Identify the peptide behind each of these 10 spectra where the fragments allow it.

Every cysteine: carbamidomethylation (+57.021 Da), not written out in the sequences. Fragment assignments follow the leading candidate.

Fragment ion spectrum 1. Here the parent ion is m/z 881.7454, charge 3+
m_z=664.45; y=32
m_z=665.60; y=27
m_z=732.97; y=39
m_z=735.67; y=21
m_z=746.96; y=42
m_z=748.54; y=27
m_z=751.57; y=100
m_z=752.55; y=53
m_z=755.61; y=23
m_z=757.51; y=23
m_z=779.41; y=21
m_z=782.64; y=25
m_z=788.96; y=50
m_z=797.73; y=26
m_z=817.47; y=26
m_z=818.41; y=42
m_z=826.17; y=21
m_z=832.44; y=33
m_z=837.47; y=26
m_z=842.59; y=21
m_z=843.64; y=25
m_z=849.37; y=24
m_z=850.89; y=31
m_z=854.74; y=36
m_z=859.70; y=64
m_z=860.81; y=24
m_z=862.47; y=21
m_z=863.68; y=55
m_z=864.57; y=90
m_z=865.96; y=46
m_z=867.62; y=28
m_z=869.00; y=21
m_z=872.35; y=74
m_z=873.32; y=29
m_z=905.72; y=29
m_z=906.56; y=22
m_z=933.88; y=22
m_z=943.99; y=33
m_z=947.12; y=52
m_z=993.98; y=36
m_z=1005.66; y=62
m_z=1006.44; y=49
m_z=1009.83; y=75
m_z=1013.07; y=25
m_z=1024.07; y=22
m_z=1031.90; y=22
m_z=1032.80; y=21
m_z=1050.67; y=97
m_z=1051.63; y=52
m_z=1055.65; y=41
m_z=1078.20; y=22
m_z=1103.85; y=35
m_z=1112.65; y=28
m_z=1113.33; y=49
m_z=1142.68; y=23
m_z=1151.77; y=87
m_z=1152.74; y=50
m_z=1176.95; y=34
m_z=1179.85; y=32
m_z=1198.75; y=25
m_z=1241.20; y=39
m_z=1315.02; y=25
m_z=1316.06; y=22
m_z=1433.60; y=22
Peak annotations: 664.45 = y6; 751.57 = y7; 864.57 = y8; 1050.67 = y10; 1151.77 = y11; 905.72 = y17^2; 1005.66 = y19^2; 1112.65 = y21^2; 1176.95 = y22^2; 746.96 = b14^2; 797.73 = b15^2; 826.17 = b16^2; 947.12 = b18^2; 1198.75 = b23^2; 752.55 = y7+i; 1051.63 = y10+i; 1152.74 = y11+i
ID: YGAQDVSIHDN(deam)GAYTGEISTAMLTK
Conf.: strong, 90%
Could also be: nothing close
Modified residues: deamidation on N11

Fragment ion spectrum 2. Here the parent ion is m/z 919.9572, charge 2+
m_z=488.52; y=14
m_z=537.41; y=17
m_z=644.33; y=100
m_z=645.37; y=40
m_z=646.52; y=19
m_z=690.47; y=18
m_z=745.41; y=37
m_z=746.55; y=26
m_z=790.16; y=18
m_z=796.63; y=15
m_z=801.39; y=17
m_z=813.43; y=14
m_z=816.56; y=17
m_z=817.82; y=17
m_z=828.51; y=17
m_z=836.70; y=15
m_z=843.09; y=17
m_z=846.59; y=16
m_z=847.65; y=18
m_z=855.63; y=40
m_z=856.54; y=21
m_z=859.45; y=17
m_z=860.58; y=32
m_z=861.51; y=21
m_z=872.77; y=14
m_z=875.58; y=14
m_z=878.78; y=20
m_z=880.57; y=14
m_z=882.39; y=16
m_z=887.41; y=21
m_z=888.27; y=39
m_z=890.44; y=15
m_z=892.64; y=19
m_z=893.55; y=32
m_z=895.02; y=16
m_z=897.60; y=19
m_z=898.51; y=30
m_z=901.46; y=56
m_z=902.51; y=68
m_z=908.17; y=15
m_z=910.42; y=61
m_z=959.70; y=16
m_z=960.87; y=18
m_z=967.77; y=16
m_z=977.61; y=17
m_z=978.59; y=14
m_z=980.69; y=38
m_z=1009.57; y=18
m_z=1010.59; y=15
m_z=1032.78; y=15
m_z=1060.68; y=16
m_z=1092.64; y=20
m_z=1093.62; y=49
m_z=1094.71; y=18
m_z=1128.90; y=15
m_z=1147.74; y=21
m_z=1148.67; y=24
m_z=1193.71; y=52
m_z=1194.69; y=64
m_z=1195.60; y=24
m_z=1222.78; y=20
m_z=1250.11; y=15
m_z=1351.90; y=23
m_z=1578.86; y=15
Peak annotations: 644.33 = y6; 745.41 = y7; 860.58 = y8; 1060.68 = y10; 1147.74 = y11; 488.52 = b5; 690.47 = b7; 977.61 = b10; 1092.64 = b11; 1193.71 = b12; 846.59 = b9-18; 959.70 = b10-18; 910.42 = precursor-18^2; 645.37 = y6+i; 861.51 = y8+i
ID: FGVIAMASSLDTP(ox)GPMAR as its M+2 isotope
Conf.: weak, 50%
Could also be: FGVIAMASSLDTPGPM(ox)AR as its M+2 isotope (very weak, 10%)
These differ only in where the modification sits.

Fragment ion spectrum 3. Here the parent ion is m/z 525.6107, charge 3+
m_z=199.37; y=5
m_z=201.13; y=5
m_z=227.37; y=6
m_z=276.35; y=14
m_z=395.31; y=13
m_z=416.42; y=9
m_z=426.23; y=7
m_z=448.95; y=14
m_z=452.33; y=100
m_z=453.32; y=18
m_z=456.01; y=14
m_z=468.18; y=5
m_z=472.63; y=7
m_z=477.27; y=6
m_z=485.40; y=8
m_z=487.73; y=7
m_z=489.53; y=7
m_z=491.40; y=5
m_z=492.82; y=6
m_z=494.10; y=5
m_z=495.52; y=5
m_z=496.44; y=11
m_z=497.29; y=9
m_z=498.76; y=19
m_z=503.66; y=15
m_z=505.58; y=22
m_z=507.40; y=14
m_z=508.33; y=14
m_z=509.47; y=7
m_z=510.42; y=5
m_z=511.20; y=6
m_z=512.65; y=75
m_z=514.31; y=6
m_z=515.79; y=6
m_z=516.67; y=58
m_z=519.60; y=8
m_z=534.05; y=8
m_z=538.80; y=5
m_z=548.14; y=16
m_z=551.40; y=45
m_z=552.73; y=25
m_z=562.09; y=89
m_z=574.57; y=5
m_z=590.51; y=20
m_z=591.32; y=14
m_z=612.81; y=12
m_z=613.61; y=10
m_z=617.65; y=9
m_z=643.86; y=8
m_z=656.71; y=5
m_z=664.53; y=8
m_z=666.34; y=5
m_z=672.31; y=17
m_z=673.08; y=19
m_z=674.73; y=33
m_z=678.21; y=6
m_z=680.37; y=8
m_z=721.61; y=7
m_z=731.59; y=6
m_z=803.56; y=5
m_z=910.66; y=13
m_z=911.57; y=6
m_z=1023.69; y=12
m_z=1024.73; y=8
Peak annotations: 395.31 = y3; 452.33 = y4; 551.40 = y5; 276.35 = y5^2; 664.53 = y6; 674.73 = y13^2; 227.37 = b2; 910.66 = b9; 456.01 = b9^2; 1023.69 = b10; 512.65 = b10^2; 562.09 = b11^2; 590.51 = b12^2; 672.31 = b13^2; 519.60 = precursor-18^3; 453.32 = y4+i; 911.57 = b9+i; 1024.73 = b10+i
ID: LLMAHGATDIVGYGR as its M+1 isotope
Conf.: moderate, 80%
Could also be: nothing close

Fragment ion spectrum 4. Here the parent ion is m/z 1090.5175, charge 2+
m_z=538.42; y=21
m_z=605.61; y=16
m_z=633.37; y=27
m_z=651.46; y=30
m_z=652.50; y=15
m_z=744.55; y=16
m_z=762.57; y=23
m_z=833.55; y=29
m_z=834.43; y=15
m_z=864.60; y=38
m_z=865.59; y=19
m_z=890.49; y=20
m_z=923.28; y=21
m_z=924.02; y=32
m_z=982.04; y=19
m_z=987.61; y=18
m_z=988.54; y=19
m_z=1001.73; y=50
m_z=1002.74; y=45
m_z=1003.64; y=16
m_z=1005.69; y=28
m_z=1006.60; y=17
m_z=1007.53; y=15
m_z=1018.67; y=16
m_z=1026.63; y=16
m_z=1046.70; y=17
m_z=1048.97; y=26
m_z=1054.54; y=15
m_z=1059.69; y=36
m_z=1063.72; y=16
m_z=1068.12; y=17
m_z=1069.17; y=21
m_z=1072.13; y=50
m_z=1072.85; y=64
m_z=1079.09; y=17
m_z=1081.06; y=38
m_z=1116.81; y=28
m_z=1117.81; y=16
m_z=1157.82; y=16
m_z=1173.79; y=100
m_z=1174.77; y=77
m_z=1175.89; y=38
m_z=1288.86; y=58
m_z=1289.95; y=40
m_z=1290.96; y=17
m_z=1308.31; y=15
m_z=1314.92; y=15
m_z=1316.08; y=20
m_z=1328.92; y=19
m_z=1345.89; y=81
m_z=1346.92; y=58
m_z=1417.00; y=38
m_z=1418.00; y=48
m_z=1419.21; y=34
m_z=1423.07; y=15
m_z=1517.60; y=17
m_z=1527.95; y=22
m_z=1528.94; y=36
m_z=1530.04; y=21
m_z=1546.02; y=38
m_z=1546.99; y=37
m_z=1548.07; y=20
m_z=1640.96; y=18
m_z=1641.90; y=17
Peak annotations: 538.42 = y4; 651.46 = y5; 864.60 = y7; 1001.73 = y8; 1116.81 = y9; 1173.79 = y10; 1288.86 = y11; 1345.89 = y12; 1417.00 = y13; 1546.02 = y14; 923.28 = y16^2; 633.37 = b5; 762.57 = b6; 833.55 = b7; 890.49 = b8; 1005.69 = b9; 1640.96 = b15; 744.55 = b6-18; 987.61 = b9-18; 605.61 = a5; 1527.95 = b14 or y14-18; 652.50 = y5+i; 834.43 = b7+i; 865.59 = y7+i; 1006.60 = b9+i; 1117.81 = y9+i; 1174.77 = y10+i; 1289.95 = y11+i; 1346.92 = y12+i; 1546.99 = y14+i; 1641.90 = b15+i
ID: GFEWIEAGDGDHNVLSYLR as its M+2 isotope
Conf.: very strong, 99%
Could also be: nothing close
Modified residues: none

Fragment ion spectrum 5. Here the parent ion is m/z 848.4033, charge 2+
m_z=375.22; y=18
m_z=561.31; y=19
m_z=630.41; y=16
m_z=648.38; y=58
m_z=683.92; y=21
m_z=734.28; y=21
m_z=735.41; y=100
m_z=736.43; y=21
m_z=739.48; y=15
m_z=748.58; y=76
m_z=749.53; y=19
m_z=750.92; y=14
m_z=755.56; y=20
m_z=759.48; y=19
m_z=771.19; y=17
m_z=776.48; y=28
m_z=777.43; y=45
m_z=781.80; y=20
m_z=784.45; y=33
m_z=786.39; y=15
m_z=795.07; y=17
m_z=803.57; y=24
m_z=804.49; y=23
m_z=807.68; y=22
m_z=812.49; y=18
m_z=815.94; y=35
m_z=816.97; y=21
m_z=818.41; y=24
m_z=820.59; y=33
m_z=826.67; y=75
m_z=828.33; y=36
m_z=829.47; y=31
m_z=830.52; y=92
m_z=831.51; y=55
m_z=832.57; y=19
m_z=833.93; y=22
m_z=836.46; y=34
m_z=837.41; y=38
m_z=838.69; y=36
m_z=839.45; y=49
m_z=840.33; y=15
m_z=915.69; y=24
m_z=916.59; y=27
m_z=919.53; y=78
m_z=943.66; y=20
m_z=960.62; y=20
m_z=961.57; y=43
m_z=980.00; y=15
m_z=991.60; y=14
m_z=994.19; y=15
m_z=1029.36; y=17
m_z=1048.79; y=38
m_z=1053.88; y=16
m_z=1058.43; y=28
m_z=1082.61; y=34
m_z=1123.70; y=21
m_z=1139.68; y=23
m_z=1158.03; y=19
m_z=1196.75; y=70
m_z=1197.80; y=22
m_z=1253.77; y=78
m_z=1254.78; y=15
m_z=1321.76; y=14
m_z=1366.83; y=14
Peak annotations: 375.22 = y3; 561.31 = y4; 648.38 = y5; 735.41 = y6; 919.53 = y8; 1082.61 = y9; 1139.68 = y10; 1196.75 = y11; 1253.77 = y12; 1366.83 = y13; 683.92 = y13^2; 748.58 = y14^2; 777.43 = b8; 961.57 = b10; 1321.76 = b13; 630.41 = y5-18; 759.48 = b8-18; 830.52 = y7-18 or b9-18; 839.45 = precursor-18^2; 736.43 = y6+i; 1197.80 = y11+i; 1254.78 = y12+i
ID: AEQ(deam)LGGGYALSSWAER
Conf.: very strong, 98%
Could also be: nothing close
Modified residues: deamidation on Q3

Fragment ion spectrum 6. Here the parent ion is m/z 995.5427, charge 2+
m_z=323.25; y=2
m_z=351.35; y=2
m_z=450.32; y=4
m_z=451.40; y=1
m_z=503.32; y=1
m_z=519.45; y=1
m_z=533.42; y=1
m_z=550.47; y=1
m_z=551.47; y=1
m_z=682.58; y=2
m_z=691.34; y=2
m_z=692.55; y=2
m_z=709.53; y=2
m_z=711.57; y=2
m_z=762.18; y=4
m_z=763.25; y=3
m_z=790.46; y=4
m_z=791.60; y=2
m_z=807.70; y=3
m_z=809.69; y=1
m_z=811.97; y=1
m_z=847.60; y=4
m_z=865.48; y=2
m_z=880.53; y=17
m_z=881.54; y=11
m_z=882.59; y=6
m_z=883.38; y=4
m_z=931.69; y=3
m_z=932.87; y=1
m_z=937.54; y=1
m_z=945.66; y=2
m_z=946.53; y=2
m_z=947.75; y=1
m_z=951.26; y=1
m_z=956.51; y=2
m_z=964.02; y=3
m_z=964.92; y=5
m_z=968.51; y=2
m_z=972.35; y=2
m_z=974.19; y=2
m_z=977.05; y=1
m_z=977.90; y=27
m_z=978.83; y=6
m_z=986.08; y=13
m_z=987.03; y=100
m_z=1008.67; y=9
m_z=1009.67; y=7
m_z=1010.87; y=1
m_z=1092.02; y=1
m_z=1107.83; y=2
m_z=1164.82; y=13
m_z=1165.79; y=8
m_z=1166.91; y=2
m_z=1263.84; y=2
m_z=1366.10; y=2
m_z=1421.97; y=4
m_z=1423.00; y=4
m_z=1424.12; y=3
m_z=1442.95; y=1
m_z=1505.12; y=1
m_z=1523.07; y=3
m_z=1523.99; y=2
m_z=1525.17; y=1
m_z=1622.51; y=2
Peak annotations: 880.53 = y8; 1008.67 = y9; 1107.83 = y10; 1164.82 = y11; 1421.97 = y14; 1523.07 = y15; 762.18 = y15^2; 450.32 = b5-17; 709.53 = b8-17; 807.70 = b9-18; 986.08 = precursor-18^2; 451.40 = b5-17+i; 881.54 = y8+i; 1009.67 = y9+i; 1165.79 = y11+i; 1423.00 = y14+i; 1523.99 = y15+i
ID: QPAAVTGTVGVKPTYGTVSR as its M+1 isotope
Conf.: strong, 90%
Could also be: nothing close
Modified residues: none

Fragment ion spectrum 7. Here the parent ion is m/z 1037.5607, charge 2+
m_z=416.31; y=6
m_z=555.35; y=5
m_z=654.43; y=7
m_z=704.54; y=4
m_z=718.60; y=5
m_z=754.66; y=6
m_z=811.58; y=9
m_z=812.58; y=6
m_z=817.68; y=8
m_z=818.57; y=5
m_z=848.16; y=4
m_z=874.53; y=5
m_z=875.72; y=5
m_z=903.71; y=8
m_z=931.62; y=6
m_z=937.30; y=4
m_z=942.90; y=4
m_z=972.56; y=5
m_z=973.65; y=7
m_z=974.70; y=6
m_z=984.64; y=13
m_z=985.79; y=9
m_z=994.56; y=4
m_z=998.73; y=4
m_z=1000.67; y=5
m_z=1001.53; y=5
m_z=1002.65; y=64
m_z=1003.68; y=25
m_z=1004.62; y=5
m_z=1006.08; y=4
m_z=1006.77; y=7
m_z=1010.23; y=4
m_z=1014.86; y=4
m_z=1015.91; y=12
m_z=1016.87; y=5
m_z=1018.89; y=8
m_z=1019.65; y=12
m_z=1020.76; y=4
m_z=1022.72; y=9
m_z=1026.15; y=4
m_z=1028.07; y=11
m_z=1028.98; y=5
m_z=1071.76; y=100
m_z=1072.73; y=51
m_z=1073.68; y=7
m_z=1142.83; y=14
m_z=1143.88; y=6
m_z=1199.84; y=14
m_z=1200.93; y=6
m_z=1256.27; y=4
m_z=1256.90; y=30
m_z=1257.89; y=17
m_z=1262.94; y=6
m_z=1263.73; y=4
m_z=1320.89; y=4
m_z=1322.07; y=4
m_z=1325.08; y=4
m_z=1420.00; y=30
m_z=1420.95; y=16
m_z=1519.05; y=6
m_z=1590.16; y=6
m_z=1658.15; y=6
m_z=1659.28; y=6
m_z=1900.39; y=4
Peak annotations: 416.31 = y4; 754.66 = y7; 811.58 = y8; 1071.76 = y10; 1142.83 = y11; 1199.84 = y12; 1256.90 = y13; 1420.00 = y14; 1519.05 = y15; 1590.16 = y16; 555.35 = b6; 654.43 = b7; 817.68 = b8; 874.53 = b9; 931.62 = b10; 1002.65 = b11; 1262.94 = b13; 1658.15 = b17; 984.64 = b11-18; 903.71 = a10; 1028.07 = precursor-18^2; 818.57 = b8+i; 985.79 = b11-18+i; 1003.68 = b11+i; 1072.73 = y10+i; 1143.88 = y11+i; 1200.93 = y12+i; 1257.89 = y13+i; 1420.95 = y14+i; 1659.28 = b17+i
ID: GLDVVAVYGGAPYGPQIGALR as its M+1 isotope
Conf.: very strong, 99%
Could also be: nothing close
Modified residues: none

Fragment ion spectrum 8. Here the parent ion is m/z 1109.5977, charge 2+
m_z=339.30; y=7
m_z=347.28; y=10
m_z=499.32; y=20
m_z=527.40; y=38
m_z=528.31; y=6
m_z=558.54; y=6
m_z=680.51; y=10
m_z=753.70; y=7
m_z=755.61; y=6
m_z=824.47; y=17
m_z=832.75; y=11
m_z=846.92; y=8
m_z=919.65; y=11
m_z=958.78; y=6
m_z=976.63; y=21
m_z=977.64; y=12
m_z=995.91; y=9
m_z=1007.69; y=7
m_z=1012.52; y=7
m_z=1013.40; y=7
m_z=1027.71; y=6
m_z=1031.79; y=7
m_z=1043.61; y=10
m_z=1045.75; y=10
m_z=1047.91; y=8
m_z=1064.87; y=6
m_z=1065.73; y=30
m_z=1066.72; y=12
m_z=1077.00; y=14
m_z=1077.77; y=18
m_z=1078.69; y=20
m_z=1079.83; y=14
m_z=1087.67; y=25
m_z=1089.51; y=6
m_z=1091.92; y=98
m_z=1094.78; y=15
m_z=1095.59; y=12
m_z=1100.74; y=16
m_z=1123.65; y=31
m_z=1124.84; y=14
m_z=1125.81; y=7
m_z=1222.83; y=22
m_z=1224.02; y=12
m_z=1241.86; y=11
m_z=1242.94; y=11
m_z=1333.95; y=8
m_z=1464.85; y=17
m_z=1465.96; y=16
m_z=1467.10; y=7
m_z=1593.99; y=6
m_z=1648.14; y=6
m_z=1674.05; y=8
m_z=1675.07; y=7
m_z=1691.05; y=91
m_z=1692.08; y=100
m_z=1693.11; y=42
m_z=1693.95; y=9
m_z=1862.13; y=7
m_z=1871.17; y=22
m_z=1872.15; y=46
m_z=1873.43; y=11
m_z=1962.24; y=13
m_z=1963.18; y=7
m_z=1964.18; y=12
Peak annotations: 347.28 = y3; 832.75 = y8; 919.65 = y9; 976.63 = y10; 1123.65 = y11; 1094.78 = b10; 1241.86 = b11; 1871.17 = b18; 558.54 = y5-17; 958.78 = y10-18; 1077.77 = b10-17; 977.64 = y10+i; 1095.59 = b10+i; 1124.84 = y11+i; 1242.94 = b11+i
ID: KITGLPENQIFGSGTVLDTAR as its M+1 isotope
Conf.: moderate, 80%
Could also be: nothing close

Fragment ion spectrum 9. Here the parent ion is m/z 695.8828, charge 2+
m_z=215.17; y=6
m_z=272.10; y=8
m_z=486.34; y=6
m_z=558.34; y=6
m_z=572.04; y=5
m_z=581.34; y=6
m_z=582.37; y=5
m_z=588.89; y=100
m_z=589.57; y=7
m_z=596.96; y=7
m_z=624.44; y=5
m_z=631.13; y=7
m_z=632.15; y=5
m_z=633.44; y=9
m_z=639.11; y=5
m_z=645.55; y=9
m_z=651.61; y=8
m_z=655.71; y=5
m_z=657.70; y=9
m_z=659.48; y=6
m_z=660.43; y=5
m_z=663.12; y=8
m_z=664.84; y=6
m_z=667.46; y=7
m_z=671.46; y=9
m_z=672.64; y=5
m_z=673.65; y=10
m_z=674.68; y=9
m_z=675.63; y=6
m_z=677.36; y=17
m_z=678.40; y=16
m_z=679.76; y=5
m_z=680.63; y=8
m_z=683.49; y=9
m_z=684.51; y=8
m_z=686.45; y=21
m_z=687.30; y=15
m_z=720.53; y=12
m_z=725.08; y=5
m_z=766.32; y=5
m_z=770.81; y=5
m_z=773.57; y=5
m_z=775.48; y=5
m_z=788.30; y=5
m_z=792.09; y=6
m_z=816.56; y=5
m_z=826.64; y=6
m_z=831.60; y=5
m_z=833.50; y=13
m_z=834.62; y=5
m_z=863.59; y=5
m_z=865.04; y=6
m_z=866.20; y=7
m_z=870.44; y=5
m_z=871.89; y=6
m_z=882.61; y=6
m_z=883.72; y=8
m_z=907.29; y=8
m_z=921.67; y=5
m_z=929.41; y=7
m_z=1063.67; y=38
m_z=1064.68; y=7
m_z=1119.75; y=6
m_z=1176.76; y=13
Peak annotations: 272.10 = y2; 486.34 = y4; 633.44 = y5; 720.53 = y6; 833.50 = y7; 1063.67 = y9; 1176.76 = y10; 588.89 = y10^2; 645.55 = y11^2; 215.17 = b2; 558.34 = b5; 671.46 = b6; 1119.75 = b10; 816.56 = y7-17; 672.64 = b6+i; 834.62 = y7+i; 1064.68 = y9+i
ID: TLIDN(deam)LSFTLPR
Conf.: very strong, 98%
Could also be: nothing close
Modified residues: deamidation on N5

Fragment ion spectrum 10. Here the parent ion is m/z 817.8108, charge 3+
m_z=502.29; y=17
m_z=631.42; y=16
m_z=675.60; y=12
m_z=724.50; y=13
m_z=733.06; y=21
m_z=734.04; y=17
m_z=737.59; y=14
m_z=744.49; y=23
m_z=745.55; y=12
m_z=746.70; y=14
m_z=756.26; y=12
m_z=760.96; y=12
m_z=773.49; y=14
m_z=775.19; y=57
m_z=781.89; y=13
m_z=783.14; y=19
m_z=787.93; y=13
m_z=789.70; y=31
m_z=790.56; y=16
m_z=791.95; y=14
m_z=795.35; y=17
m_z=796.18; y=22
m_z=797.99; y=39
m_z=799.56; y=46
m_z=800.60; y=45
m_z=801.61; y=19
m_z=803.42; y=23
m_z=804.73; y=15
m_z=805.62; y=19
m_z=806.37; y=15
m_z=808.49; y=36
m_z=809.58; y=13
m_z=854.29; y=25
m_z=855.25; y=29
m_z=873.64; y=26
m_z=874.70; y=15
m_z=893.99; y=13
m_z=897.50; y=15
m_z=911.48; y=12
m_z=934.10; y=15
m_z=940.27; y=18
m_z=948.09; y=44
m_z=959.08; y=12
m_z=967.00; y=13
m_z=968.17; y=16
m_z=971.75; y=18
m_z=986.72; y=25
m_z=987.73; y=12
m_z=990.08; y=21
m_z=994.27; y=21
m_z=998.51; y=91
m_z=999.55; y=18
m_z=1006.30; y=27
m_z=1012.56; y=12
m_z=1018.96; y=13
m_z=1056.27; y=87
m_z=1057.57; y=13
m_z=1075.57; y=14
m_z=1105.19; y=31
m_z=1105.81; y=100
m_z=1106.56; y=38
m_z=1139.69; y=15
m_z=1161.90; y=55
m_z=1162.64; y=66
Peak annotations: no ion series assigned
ID: no confident match

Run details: Sample details: organism: Homo sapiens; material: ancient dental calculus; protein fraction: insoluble (GuHCl). The protease here was trypsin. Low-resolution MS/MS; allow 0.5 m/z on fragment masses.